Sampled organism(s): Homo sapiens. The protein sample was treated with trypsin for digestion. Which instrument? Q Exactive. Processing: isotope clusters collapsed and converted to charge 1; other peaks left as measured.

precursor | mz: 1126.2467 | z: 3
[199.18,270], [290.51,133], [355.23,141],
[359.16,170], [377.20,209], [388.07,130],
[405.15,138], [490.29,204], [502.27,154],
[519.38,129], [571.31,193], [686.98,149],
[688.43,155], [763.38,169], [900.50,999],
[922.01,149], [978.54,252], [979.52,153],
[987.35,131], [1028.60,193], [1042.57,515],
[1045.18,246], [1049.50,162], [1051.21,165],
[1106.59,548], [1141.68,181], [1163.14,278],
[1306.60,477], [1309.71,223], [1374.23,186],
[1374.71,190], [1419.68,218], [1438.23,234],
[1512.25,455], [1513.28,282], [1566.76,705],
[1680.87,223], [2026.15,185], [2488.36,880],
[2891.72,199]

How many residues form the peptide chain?
28 residues long.

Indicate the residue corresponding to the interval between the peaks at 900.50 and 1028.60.
The gap equals 128.10 and corresponds to lysine (K), which has a residue mass of 128.09.

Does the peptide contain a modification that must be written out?
Yes. Present: oxidation on M4.

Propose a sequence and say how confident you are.
ILQM(+15.99)EEEYIQQLCEDIIQLKPDVVITEK (prob. 99%)

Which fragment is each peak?
a2 = 199.18; b3 = 355.23; y3 = 377.20; int. QM(+15.99)E = 405.15; y4 = 490.29; b4 = 502.27; y6 = 688.43; y8 = 900.50; y16^2 = 922.01; y17^2 = 978.54; y9 = 1028.60; y18^2 = 1042.57; y19^2 = 1106.59; y10 = 1141.68; y20^2 = 1163.14; y24^2 = 1438.23; y26-H2O^2 = 1566.76; y21 = 2488.36

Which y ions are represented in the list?
y3, y4, y6, y8, y9, y10, y16, y17, y18, y19, y20, y21 and y24.

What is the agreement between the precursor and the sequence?
The theoretical value, m/z 1126.2471, yields a relative error of -0.3 ppm.

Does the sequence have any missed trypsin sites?
Missed sites: 0.